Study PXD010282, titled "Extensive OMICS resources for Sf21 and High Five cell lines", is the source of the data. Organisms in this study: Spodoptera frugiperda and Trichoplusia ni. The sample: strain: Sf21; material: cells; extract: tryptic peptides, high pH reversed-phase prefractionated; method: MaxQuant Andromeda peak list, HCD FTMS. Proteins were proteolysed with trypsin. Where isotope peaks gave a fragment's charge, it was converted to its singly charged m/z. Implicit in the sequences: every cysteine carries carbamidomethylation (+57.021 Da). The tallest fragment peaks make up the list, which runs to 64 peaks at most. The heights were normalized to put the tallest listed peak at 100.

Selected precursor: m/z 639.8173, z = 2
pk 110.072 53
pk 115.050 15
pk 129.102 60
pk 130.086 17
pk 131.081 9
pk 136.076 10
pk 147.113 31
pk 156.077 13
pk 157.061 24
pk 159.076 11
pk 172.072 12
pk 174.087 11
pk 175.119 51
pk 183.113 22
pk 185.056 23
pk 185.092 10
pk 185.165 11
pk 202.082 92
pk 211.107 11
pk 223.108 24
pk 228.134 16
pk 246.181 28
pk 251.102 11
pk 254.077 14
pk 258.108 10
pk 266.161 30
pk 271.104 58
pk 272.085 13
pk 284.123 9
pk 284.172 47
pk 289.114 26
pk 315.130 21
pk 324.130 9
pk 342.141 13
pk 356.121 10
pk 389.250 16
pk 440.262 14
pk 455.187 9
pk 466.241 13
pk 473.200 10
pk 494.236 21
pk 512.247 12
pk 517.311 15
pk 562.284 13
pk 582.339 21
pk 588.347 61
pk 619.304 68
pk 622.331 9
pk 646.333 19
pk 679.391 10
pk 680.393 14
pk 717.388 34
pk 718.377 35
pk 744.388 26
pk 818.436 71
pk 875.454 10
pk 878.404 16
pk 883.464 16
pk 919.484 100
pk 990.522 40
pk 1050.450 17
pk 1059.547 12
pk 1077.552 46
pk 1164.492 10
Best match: SNSATTEAQTIR (confident)
Molecular formula: C50H87N17O22; Calculated mass: 1277.6212 Da; Precursor error: -0.9 ppm; Backbone bonds with an ion: 9 of 11; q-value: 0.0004; Precursor neutral mass: 1277.620 Da
Assignments: int(SA-CO) = 131.08, int(SA) = 159.08, a2 = 174.09, y1 = 175.12, b2-NH3 = 185.06, b2 = 202.08, b3-H2O = 271.10, b3-NH3 = 272.09, b3 = 289.11, b4-H2O = 342.14, y3 = 389.25, y4 = 517.31, y5 = 588.35, y6 = 717.39, y7 = 818.44, y8 = 919.48, y9 = 990.52, y10-H2O = 1059.55, y10 = 1077.55